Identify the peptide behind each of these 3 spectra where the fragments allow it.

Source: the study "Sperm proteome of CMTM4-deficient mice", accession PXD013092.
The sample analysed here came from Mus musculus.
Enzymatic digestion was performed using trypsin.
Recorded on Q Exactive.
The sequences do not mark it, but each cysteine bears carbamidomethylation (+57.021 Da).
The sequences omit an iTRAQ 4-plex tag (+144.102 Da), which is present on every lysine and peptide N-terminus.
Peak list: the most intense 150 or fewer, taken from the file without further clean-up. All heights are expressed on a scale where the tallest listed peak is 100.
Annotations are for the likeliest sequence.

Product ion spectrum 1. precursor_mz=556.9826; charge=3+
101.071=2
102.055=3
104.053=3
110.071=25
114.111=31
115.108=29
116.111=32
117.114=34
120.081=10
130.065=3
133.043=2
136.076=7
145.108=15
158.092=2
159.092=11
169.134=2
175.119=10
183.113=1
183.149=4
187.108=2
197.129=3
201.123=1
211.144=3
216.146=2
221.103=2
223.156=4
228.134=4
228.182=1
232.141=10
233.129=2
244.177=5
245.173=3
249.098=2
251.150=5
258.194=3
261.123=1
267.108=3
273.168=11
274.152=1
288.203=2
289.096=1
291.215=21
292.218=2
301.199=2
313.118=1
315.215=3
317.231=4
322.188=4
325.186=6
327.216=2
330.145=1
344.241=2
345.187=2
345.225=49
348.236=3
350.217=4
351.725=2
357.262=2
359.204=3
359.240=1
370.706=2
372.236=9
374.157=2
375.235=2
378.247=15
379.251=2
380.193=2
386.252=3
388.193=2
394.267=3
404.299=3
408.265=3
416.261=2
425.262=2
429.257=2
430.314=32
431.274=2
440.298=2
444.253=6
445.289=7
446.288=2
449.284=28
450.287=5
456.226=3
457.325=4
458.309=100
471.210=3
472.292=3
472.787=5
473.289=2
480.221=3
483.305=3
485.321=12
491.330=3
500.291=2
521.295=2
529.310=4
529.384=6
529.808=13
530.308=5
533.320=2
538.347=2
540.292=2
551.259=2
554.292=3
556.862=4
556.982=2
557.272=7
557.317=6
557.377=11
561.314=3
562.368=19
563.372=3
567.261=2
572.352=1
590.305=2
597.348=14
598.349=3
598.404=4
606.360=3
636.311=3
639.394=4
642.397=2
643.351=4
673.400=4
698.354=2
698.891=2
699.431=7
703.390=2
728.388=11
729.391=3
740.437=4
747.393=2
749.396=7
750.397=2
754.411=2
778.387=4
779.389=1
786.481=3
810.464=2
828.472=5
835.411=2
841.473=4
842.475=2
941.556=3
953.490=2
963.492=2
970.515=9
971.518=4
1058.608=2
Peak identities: no ion series assigned
Best candidate: not identified

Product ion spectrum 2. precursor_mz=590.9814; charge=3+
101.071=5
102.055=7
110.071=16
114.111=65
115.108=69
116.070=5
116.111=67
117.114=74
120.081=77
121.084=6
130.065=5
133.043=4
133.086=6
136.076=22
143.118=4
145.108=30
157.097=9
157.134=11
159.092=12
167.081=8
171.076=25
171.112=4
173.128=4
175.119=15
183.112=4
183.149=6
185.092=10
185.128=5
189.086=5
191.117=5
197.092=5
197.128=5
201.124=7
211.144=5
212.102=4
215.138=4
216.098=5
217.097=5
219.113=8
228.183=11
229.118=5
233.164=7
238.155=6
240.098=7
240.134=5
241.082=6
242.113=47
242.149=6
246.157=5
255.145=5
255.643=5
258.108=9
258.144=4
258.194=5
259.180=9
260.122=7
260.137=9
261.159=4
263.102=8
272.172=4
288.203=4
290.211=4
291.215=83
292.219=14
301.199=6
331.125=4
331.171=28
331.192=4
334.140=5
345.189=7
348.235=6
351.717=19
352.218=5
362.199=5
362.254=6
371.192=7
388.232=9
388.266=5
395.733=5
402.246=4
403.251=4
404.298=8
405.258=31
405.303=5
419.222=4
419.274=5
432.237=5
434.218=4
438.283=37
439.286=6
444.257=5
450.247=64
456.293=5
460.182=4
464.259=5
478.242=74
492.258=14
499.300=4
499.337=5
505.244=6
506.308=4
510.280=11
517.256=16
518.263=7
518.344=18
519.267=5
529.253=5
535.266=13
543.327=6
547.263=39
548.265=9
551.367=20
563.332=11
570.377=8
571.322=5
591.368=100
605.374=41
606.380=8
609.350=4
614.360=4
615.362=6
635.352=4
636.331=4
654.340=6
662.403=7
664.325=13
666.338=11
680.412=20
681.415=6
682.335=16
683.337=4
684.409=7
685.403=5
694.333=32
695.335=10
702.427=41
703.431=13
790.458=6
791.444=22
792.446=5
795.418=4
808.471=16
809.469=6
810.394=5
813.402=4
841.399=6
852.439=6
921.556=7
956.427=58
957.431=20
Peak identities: no ion series assigned
Best candidate: no reliable match

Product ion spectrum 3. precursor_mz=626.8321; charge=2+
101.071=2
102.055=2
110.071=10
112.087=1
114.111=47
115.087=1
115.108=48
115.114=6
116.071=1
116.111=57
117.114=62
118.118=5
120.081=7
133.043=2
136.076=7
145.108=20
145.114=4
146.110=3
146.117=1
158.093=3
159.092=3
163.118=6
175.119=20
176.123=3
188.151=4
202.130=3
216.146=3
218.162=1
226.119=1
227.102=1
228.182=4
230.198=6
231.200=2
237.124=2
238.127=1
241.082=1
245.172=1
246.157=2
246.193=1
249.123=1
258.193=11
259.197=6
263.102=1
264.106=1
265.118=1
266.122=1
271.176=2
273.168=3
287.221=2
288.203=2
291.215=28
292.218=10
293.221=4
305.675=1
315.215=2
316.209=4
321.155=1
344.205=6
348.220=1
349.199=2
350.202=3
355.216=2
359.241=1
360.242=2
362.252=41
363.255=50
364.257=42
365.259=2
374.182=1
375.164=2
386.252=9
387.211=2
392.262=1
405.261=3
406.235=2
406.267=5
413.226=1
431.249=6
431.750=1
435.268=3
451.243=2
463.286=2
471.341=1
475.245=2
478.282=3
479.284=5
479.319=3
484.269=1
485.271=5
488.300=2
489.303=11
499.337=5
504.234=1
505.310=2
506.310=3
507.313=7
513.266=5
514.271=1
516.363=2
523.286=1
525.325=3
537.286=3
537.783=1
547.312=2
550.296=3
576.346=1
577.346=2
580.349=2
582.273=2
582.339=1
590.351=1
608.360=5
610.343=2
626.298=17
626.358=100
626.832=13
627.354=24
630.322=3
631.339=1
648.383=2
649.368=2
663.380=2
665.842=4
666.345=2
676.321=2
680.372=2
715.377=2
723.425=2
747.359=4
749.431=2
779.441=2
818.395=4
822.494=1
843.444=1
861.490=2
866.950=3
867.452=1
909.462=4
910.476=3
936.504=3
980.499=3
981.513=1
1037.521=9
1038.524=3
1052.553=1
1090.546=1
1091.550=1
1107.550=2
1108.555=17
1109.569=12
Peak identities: no ion series assigned
Best candidate: no confident match